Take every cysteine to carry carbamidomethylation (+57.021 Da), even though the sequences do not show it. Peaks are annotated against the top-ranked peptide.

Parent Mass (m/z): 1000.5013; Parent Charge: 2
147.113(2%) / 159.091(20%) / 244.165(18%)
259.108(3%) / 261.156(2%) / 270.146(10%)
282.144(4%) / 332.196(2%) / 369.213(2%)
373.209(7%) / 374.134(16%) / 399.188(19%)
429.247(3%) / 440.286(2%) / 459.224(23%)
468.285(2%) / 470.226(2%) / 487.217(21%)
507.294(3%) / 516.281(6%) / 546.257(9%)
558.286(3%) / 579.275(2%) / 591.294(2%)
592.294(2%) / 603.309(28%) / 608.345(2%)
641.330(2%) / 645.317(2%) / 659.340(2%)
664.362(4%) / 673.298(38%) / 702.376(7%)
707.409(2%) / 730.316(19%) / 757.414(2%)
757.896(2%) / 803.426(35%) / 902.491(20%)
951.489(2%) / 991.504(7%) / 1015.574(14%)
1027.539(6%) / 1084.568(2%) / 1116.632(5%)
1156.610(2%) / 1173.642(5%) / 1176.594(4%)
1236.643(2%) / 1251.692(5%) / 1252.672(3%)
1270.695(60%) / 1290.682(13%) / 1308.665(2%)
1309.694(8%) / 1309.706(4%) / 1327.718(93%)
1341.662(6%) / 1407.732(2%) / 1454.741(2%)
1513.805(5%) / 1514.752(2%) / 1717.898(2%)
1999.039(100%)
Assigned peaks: 147.113 = y1 +K, 373.209 = y3 +PE, 558.286 = y5 +AN, 1027.539 = y9, 1341.662 = y12 +ANE, 1454.741 = y13 +L, 270.146 = b2 +(+27.99)-IQ, 399.188 = b3 +E, 546.257 = b4 +F, 659.340 = b5 +L, 470.226 = y4-NH3, 641.330 = b5-H2O, 991.504 = parent-H2O 2+
Peptide matches: {"(+27.99)-IQEFLANEENILANPEK": "about even, 40%", "something else": "about even, 60%"}

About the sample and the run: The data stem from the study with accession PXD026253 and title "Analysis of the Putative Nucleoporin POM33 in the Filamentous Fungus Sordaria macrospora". Sample: Sordaria macrospora. Recorded for this sample: material: mycelium; medium: biomalt maize medium (BMM), liquid; time: 3 days growth; extract: anti-TagRFP-T pulldown, in-gel tryptic digest. Digestion protease: trypsin. For these measurements the instrument was Q Exactive HF. Processing: isotope clusters collapsed and converted to charge 1; other peaks left as measured.